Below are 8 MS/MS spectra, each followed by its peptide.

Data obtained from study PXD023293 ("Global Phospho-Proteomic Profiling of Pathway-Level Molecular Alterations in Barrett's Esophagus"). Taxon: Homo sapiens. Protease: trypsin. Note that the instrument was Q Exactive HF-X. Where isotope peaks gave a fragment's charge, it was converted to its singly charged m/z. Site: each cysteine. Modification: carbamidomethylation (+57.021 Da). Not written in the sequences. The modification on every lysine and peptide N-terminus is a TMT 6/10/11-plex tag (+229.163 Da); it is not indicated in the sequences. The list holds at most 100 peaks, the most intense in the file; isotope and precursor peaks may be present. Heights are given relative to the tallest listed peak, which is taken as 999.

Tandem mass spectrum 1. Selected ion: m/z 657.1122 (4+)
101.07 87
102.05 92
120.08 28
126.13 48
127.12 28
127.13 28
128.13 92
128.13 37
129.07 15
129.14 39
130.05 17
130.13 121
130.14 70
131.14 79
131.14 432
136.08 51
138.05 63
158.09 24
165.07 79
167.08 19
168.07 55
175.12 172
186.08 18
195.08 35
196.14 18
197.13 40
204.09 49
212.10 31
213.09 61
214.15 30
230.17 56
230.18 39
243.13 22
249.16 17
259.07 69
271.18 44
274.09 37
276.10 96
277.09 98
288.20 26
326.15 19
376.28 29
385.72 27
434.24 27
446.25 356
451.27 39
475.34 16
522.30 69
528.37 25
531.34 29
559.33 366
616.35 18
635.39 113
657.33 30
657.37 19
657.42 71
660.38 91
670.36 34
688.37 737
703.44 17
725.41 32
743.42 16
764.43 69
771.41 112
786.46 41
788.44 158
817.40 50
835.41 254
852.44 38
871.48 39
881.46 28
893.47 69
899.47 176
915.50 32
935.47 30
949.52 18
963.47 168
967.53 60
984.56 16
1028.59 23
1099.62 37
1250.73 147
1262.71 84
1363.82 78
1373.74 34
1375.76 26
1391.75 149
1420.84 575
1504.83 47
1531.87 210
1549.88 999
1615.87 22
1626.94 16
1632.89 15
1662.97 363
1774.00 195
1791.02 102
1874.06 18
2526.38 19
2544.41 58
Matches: {"TDLEM[Oxidation]QIEGLKEELAYLR": 0.99}
Fragment annotation: 175.12 y1+, 288.20 y2+, 451.27 y3+, 522.30 y4+, 635.39 y5+, 764.43 y6+, 893.47 y7+, 1250.73 y8+, 1363.82 y9+, 1420.84 y10+, 1549.88 y11+, 1662.97 y12+, 1791.02 y13+, 446.25 b2+, 559.33 b3+, 688.37 b4+, 835.41 b5+, 963.47 b6+, 158.09 y1-NH3+, 271.18 y2-NH3+, 434.24 y3-NH3+, 1531.87 y11-H2O+, 1774.00 y13-NH3+, 1874.06 y14-CH4SO+, 670.36 b4-H2O+, 771.41 b5-CH4SO+, 817.40 b5-H2O+, 899.47 b6-CH4SO+, 531.34 a3+, 660.38 a4+, 935.47 a6+, 243.13 internal LE, 259.07 internal EM[Oxidation]-H2O, 276.10 internal M[Oxidation]Q, 277.09 internal EM[Oxidation], 528.37 internal GLK, 616.35 internal KEE, 657.42 internal EGLK, 101.07 immonium Q, 102.05 immonium E, 136.08 immonium Y, 230.17 cleaved tag, 126.13 reporter ion, 127.12 reporter ion, 127.13 reporter ion, 128.13 reporter ion, 128.13 reporter ion, 129.14 reporter ion, 130.13 reporter ion, 130.14 reporter ion, 131.14 reporter ion, 131.14 reporter ion

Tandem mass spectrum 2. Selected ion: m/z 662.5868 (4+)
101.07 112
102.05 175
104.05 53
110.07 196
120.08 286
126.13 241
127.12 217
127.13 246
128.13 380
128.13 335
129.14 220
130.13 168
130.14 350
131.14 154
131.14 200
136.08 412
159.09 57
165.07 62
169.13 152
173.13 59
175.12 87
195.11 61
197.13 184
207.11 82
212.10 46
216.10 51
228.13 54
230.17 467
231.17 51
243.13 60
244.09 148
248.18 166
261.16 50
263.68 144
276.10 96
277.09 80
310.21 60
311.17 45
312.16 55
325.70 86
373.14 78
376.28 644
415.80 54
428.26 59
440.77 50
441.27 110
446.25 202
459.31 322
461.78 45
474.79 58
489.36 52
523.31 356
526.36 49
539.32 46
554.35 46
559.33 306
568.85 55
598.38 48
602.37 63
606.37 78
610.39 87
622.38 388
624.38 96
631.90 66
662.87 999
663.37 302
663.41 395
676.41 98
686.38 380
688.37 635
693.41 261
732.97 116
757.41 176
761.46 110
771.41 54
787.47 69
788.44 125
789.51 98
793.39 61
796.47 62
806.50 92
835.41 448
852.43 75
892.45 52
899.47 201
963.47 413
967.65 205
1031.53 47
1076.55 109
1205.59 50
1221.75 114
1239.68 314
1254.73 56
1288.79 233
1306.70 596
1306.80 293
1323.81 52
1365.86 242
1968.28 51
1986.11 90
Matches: {"TDLEM[Oxidation]QIESLNEELAYM[Oxidation]K": 0.99}
Fragment annotation: 376.28 y1+, 523.31 y2+, 686.38 y3+, 757.41 y4+, 446.25 b2+, 559.33 b3+, 688.37 b4+, 835.41 b5+, 963.47 b6+, 1076.55 b7+, 1205.59 b8+, 459.31 y2-CH4SO+, 622.38 y3-CH4SO+, 693.41 y4-CH4SO+, 806.50 y5-CH4SO+, 771.41 b5-CH4SO+, 899.47 b6-CH4SO+, 373.14 internal NEE, 101.07 immonium Q, 102.05 immonium E, 104.05 immonium M, 136.08 immonium Y, 230.17 cleaved tag, 126.13 reporter ion, 127.12 reporter ion, 127.13 reporter ion, 128.13 reporter ion, 128.13 reporter ion, 129.14 reporter ion, 130.13 reporter ion, 130.14 reporter ion, 131.14 reporter ion, 131.14 reporter ion, 231.17 cleaved tag isotope

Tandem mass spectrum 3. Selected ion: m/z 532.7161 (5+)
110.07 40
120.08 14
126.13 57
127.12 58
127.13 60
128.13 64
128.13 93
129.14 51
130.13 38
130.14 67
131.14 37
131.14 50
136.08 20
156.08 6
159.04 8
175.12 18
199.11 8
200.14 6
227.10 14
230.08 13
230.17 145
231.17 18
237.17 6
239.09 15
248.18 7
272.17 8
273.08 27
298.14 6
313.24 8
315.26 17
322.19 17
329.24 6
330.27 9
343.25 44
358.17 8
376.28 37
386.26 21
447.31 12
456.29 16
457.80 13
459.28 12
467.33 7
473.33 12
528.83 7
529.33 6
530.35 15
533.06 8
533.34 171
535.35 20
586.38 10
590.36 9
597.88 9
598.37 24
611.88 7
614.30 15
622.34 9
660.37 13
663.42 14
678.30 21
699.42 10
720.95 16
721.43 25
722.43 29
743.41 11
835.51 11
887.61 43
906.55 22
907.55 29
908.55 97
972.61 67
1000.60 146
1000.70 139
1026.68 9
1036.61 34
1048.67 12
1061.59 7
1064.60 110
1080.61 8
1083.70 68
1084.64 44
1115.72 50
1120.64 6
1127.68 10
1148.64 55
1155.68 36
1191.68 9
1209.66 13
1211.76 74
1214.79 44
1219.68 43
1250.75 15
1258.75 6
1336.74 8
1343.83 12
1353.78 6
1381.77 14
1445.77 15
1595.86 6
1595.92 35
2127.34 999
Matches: {"M[Oxidation]EGDLKAPEVDIKGPK": 0.99}
Fragment annotation: 376.28 y1+, 473.33 y2+, 237.17 y2++, 530.35 y3+, 887.61 y4+, 1000.70 y5+, 1115.72 y6+, 1214.79 y7+, 1343.83 y8+, 720.95 y9++, 678.30 b4+, 1148.64 b6+, 1219.68 b7+, 1445.77 b9+, 614.30 b4-CH4SO+, 1084.64 b6-CH4SO+, 1155.68 b7-CH4SO+, 1381.77 b9-CH4SO+, 1595.86 b11-CH4SO+, 1120.64 a6+, 1191.68 a7+, 230.17 cleaved tag, 126.13 reporter ion, 127.12 reporter ion, 127.13 reporter ion, 128.13 reporter ion, 128.13 reporter ion, 129.14 reporter ion, 130.13 reporter ion, 130.14 reporter ion, 131.14 reporter ion, 131.14 reporter ion, 231.17 cleaved tag isotope

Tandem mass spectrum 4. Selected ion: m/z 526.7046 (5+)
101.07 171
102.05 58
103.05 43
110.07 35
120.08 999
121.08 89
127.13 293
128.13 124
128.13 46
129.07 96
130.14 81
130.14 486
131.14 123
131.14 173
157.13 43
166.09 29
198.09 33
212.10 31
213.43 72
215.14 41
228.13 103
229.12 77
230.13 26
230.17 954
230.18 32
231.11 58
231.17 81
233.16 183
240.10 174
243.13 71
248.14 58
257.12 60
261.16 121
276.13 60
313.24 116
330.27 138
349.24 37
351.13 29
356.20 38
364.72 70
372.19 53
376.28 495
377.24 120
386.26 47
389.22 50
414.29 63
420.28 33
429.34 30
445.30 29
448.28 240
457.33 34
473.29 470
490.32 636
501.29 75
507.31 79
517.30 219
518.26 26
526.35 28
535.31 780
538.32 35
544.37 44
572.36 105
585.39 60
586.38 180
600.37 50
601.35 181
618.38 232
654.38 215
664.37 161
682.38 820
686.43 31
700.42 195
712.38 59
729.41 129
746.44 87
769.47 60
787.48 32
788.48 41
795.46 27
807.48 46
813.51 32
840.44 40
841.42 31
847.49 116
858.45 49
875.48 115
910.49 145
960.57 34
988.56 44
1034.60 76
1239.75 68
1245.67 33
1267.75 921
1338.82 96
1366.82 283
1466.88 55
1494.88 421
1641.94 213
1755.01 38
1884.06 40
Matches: {"FASFIDKVQFLEQQNK": 0.99}
Fragment annotation: 376.28 y1+, 490.32 y2+, 618.38 y3+, 746.44 y4+, 875.48 y5+, 988.56 y6+, 377.24 b1+, 448.28 b2+, 535.31 b3+, 682.38 b4+, 795.46 b5+, 910.49 b6+, 1267.75 b7+, 1366.82 b8+, 1494.88 b9+, 1641.94 b10+, 1755.01 b11+, 1884.06 b12+, 473.29 y2-NH3+, 600.37 y3-H2O+, 601.35 y3-NH3+, 729.41 y4-NH3+, 858.45 y5-NH3+, 1245.67 y8-H2O+, 517.30 b3-H2O+, 664.37 b4-H2O+, 349.24 a1+, 420.28 a2+, 507.31 a3+, 654.38 a4+, 1239.75 a7+, 1338.82 a8+, 1466.88 a9+, 215.14 internal LE-CO, 228.13 internal VQ, 229.12 internal ID, 233.16 internal FI-CO, 243.13 internal LE, 248.14 internal QF-CO, 257.12 internal QQ, 261.16 internal FI, 276.13 internal QF, 389.22 internal QFL, 429.34 internal KV-CO, 457.33 internal KV, 518.26 internal QFLE, 572.36 internal DKV, 585.39 internal KVQ, 586.38 internal IDK, 700.42 internal DKVQ, 101.07 immonium Q, 102.05 immonium E, 120.08 immonium F, 230.17 cleaved tag, 127.13 reporter ion, 128.13 reporter ion, 128.13 reporter ion, 130.14 reporter ion, 130.14 reporter ion, 131.14 reporter ion, 131.14 reporter ion, 121.08 immonium F isotope, 231.17 cleaved tag isotope

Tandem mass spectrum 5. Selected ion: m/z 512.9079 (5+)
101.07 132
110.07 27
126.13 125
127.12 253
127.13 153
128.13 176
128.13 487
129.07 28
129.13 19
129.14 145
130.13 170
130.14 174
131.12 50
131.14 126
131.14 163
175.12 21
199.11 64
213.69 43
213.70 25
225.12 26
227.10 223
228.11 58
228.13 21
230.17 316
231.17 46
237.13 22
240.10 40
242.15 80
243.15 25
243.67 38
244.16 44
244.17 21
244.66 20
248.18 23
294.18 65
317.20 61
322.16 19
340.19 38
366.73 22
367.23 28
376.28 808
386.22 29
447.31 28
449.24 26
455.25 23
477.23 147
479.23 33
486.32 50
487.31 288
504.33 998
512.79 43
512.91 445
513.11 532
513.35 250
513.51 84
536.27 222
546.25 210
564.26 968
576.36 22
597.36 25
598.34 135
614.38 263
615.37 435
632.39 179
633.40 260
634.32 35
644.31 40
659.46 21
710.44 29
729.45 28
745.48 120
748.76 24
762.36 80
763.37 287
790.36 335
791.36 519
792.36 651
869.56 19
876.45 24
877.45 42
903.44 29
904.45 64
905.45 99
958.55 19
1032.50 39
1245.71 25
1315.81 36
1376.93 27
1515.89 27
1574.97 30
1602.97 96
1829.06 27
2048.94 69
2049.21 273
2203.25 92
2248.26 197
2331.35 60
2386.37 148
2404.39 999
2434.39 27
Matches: {"TVKEEAEKPEREAK": 0.90}
Fragment annotation: 376.28 y1+, 447.31 y2+, 576.36 y3+, 366.73 y4++, 958.55 y6+, 1315.81 y7+, 1515.89 y9+, 1245.71 b7+, 1602.97 b8+, 1829.06 b10+, 1574.97 a8+, 512.91 prec^5, 230.17 cleaved tag, 126.13 reporter ion, 127.12 reporter ion, 127.13 reporter ion, 128.13 reporter ion, 128.13 reporter ion, 129.13 reporter ion, 129.14 reporter ion, 130.13 reporter ion, 130.14 reporter ion, 131.14 reporter ion, 131.14 reporter ion, 231.17 cleaved tag isotope, 513.11 prec^5 isotope

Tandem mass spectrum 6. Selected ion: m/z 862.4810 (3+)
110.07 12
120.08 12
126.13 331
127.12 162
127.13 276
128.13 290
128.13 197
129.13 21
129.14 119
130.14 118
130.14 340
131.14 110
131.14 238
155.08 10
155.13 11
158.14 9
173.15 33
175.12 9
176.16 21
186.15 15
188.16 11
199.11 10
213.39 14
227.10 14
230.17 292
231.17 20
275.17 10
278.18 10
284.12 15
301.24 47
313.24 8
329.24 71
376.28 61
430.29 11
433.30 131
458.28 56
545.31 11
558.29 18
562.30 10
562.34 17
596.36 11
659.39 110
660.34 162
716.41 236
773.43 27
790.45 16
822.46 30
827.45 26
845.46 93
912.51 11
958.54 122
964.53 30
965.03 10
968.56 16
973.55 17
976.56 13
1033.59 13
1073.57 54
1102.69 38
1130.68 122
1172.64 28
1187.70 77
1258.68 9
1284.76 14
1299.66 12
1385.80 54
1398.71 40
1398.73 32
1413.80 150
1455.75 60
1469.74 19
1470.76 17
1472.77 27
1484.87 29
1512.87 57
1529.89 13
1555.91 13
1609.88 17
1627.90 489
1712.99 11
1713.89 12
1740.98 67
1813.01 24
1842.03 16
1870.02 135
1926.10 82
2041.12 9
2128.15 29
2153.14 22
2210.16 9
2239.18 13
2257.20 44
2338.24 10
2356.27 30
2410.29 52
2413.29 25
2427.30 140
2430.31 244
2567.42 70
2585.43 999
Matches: {"VESDLKGPEVDIEGPEGK": 0.99}
Fragment annotation: 376.28 y1+, 433.30 y2+, 562.34 y3+, 659.39 y4+, 716.41 y5+, 845.46 y6+, 958.54 y7+, 1073.57 y8+, 1172.64 y9+, 1398.73 y11+, 1455.75 y12+, 1813.01 y13+, 1926.10 y14+, 2041.12 y15+, 2128.15 y16+, 2257.20 y17+, 329.24 b1+, 458.28 b2+, 545.31 b3+, 660.34 b4+, 773.43 b5+, 1130.68 b6+, 1187.70 b7+, 1284.76 b8+, 1413.80 b9+, 1512.87 b10+, 1627.90 b11+, 1740.98 b12+, 1870.02 b13+, 2153.14 b16+, 2210.16 b17+, 827.45 y6-H2O+, 2239.18 y17-H2O+, 1609.88 b11-H2O+, 301.24 a1+, 430.29 a2+, 1102.69 a6+, 1385.80 a9+, 1484.87 a10+, 1712.99 a12+, 1842.03 a13+, 2585.43 prec+, 155.08 internal GP, 199.11 internal PE-CO, 227.10 internal PE, 284.12 internal GPE, 230.17 cleaved tag, 126.13 reporter ion, 127.12 reporter ion, 127.13 reporter ion, 128.13 reporter ion, 128.13 reporter ion, 129.13 reporter ion, 129.14 reporter ion, 130.14 reporter ion, 130.14 reporter ion, 131.14 reporter ion, 131.14 reporter ion, 231.17 cleaved tag isotope

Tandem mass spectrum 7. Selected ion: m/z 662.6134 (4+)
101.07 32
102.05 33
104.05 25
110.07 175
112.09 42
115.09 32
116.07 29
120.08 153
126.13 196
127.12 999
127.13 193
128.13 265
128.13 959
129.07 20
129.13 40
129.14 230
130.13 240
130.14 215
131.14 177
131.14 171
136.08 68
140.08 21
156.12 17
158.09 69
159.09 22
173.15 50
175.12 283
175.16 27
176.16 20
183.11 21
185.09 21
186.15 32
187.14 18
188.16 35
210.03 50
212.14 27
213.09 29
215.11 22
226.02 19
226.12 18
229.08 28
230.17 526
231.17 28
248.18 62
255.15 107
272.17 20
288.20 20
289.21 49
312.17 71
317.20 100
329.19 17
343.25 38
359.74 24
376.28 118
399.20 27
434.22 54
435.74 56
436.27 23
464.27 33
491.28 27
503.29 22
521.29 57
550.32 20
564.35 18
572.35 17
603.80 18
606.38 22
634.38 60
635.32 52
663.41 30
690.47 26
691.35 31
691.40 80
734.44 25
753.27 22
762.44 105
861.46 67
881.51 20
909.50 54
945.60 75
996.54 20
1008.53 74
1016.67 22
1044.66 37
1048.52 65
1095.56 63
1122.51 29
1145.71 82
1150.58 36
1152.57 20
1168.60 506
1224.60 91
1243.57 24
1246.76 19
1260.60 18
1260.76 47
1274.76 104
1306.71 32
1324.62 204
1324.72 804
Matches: {"MKINVTEIPDTLREDQMR": 0.95}
Fragment annotation: 175.12 y1+, 434.22 y3+, 1048.52 y8+, 1260.60 y10+, 359.74 b2++, 945.60 b4+, 1044.66 b5+, 1145.71 b6+, 1274.76 b7+, 158.09 y1-NH3+, 1243.57 y10-NH3+, 564.35 b6-H2O++, 734.44 b9-NH3++, 690.47 a2+, 1016.67 a5+, 1246.76 a7+, 101.07 immonium Q, 102.05 immonium E, 104.05 immonium M, 112.09 immonium R-NH3, 230.17 cleaved tag, 126.13 reporter ion, 127.12 reporter ion, 127.13 reporter ion, 128.13 reporter ion, 128.13 reporter ion, 129.13 reporter ion, 129.14 reporter ion, 130.13 reporter ion, 130.14 reporter ion, 131.14 reporter ion, 131.14 reporter ion, 231.17 cleaved tag isotope

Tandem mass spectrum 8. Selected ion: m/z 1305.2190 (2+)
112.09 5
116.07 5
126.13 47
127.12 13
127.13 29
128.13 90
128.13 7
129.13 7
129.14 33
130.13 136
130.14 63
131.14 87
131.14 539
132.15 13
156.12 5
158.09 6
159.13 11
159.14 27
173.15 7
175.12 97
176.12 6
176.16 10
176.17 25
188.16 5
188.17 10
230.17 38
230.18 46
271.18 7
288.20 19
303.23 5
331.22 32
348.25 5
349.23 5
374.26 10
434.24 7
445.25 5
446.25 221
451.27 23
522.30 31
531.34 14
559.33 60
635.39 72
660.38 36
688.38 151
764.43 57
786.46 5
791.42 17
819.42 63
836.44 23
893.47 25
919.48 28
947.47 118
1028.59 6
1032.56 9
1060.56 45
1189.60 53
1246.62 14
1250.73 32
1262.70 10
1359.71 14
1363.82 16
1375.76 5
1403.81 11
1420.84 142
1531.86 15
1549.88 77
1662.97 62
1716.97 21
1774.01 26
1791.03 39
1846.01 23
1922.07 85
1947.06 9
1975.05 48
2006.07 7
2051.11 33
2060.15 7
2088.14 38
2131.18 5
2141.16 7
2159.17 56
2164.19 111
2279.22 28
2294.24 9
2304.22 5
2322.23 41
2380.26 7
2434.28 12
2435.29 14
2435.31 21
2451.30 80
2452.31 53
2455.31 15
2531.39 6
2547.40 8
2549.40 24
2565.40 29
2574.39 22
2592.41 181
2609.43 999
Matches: {"TDLEMQIEGLKEELAYLR": 0.99}
Fragment annotation: 175.12 y1+, 288.20 y2+, 451.27 y3+, 522.30 y4+, 635.39 y5+, 764.43 y6+, 893.47 y7+, 1250.73 y8+, 1363.82 y9+, 1420.84 y10+, 1549.88 y11+, 1662.97 y12+, 1791.03 y13+, 1922.07 y14+, 2051.11 y15+, 2164.19 y16+, 2279.22 y17+, 446.25 b2+, 559.33 b3+, 688.38 b4+, 819.42 b5+, 947.47 b6+, 1060.56 b7+, 1189.60 b8+, 1246.62 b9+, 1359.71 b10+, 1716.97 b11+, 1846.01 b12+, 1975.05 b13+, 2088.14 b14+, 2159.17 b15+, 2322.23 b16+, 2435.31 b17+, 158.09 y1-NH3+, 271.18 y2-NH3+, 434.24 y3-NH3+, 1403.81 y10-NH3+, 1531.86 y11-H2O+, 1774.01 y13-NH3+, 2141.16 b15-H2O+, 2304.22 b16-H2O+, 531.34 a3+, 660.38 a4+, 791.42 a5+, 919.48 a6+, 1032.56 a7+, 1947.06 a13+, 2060.15 a14+, 2131.18 a15+, 2294.24 a16+, 2609.43 prec+, 112.09 immonium R-NH3, 230.17 cleaved tag, 126.13 reporter ion, 127.12 reporter ion, 127.13 reporter ion, 128.13 reporter ion, 128.13 reporter ion, 129.13 reporter ion, 129.14 reporter ion, 130.13 reporter ion, 130.14 reporter ion, 131.14 reporter ion, 131.14 reporter ion, 132.15 reporter ion isotope, 176.12 y1+ isotope